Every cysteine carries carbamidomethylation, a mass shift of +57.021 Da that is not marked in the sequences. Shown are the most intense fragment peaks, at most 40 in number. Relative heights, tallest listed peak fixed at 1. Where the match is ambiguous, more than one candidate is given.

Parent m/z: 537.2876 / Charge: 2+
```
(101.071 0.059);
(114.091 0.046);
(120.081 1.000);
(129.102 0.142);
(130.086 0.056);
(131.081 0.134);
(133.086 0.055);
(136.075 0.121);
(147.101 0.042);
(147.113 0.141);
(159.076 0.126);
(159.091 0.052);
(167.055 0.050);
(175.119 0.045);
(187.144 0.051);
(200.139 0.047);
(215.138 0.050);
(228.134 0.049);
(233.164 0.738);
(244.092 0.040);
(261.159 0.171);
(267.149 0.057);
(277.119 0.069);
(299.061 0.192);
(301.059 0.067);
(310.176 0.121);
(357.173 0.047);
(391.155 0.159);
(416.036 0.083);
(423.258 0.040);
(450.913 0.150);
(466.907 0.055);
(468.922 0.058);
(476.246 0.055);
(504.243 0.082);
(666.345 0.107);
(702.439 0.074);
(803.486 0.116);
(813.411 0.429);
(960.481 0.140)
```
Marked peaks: 147.113 = y1 +K | 310.176 = y2 +Y | 423.258 = y3 +L | 666.345 = y5 +EN | 813.411 = y6 +F | 960.481 = y7 +F | 261.159 = b2 +LF | 129.102 = y1-H2O | 130.086 = y1-NH3 | 233.164 = a2 | 200.139 = internal NL-CO | 228.134 = internal NL | 244.092 = internal EN | 277.119 = internal FE | 357.173 = internal ENL | 504.243 = internal FENL | 120.081 = imm(F) | 136.075 = imm(Y)
ID: LFFENLYK
Probability correct: 99%
Lower-ranked matches: none
PTMs: none | Calculated mass: 1072.5593 Da | Precursor mass error: +1.2 ppm | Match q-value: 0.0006 | Stretches of unproven order: E4-N5

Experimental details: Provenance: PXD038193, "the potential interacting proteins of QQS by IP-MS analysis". The sample originates from Arabidopsis thaliana. Sample details: material: anthers; time: flower stage 12-15; genotype: QQS overexpression (35S:QQS-GFP); extract: anti-GFP immunoprecipitation. For digestion, trypsin was used. MS instrument: LTQ | fragmentation: HCD.